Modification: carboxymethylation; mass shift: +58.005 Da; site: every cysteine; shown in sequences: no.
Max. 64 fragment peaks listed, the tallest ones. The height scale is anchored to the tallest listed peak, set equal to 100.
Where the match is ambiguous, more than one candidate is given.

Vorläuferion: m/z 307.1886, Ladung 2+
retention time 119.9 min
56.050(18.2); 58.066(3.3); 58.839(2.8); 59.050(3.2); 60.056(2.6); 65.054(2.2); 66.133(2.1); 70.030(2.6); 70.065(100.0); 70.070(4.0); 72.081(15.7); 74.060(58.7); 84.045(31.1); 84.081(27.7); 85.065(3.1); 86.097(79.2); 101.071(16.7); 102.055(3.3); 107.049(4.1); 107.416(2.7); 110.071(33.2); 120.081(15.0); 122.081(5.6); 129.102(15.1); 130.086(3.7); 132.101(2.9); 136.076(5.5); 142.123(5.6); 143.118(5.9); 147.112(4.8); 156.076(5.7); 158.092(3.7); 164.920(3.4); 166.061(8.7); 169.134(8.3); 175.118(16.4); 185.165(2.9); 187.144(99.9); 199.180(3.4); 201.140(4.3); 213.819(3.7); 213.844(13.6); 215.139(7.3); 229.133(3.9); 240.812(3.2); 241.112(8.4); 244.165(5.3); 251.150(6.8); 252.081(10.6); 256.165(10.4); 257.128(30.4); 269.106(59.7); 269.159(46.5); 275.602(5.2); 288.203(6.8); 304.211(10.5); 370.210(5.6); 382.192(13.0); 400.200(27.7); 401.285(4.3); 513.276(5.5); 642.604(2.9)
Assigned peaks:
147.112	y1
244.165	y2
257.128	b4
370.210	b5
129.102	y1-18
130.086	y1-17
101.071	a2
70.065	Imm-P
84.081	Imm-K-17
86.097	Imm-L/I
Rank 1: GAAGLPK (confidence 0.70); something else (confidence 0.30)

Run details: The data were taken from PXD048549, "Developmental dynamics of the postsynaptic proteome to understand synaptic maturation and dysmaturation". The study's record names Callithrix jacchus and Mus musculus. Postsynaptic density purified by differential and sucrose gradient centrifugation; reduction, carboxymethylation, desalting, trypsin digestion; nano-LC C18 250 min gradient on Q Exactive HF-X, positive mode, top-10 data-dependent acquisition, label-free quantification. Conditions of this sample: health: normal; time: adult; extract: postsynaptic density fraction. The proteins were cleaved with trypsin. The spectra come from Q Exactive HF-X, and fragmentation was by HCD.